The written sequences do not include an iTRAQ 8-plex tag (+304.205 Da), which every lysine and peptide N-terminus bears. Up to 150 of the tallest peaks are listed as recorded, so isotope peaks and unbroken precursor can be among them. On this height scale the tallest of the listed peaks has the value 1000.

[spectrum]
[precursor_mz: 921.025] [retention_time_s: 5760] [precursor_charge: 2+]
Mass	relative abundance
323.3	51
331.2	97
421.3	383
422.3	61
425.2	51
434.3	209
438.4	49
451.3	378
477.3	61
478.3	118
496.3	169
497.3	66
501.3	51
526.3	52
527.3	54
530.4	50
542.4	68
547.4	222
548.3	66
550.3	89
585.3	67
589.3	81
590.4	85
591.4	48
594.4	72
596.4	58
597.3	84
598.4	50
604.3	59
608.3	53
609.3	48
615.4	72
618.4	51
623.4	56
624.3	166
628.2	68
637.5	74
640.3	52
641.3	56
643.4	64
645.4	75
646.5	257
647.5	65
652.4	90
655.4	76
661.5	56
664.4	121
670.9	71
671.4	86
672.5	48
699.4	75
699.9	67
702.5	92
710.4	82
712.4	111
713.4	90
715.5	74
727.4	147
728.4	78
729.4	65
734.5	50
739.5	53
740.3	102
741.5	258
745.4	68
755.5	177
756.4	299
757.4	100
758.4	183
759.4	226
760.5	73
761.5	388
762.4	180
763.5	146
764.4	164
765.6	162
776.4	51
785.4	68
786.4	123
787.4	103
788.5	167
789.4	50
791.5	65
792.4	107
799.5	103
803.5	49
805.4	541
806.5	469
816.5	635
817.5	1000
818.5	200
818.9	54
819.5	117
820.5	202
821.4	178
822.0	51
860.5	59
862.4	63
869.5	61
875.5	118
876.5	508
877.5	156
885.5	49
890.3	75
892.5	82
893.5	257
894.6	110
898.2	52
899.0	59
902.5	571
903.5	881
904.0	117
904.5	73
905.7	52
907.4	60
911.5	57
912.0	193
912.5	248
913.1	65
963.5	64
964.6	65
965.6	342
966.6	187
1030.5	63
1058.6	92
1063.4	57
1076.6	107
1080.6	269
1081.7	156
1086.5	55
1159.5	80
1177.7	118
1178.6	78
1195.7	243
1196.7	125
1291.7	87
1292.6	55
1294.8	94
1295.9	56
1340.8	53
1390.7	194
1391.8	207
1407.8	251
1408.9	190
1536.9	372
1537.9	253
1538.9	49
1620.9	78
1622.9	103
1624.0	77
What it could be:
- ELVDDSITNVK (99%)
Modified residues: only the fixed ones | Molecular formula: C66[13C]14H137N19[15N]2O27 | Intensity explained: 28% | Backbone bonds with an ion: 10 of 10 | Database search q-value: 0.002 | Organism: Mus musculus | Order not fixed by the main ion series: none
Annotation:
mz,ion
434.3,b1
451.3,y1
547.4,b2
548.3,b2 M+1
550.3,y2
618.4,a3
646.5,b3
664.4,y3
761.5,b4
762.4,b4 M+1
860.5,y5-H2O
876.5,b5
877.5,b5 M+1
912.0,prec-H2O 2+
963.5,b6
965.6,y6
966.6,y6 M+1
1058.6,b7-H2O
1076.6,b7
1080.6,y7
1081.7,y7 M+1
1159.5,b8-H2O
1177.7,b8
1195.7,y8
1196.7,y8 M+1
1291.7,b9
1292.6,b9 M+1
1294.8,y9
1295.9,y9 M+1
1390.7,b10
1391.8,b10 M+1
1407.8,y10
1408.9,y10 M+1

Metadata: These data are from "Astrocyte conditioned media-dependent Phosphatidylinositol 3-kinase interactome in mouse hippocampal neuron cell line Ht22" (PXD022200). The sample was obtained from Mus musculus. Recorded for this sample: strain: Ht22; material: cells; extract: PI3K p85 immunoprecipitate; mixed channels: astrocyte conditioned media x3, cell-free media x3, blocking-peptide negative control. Proteolysis was carried out with trypsin. Spectra from Orbitrap Fusion, fragmentation method CID. The fragment scans are low resolution (about ±0.5 m/z).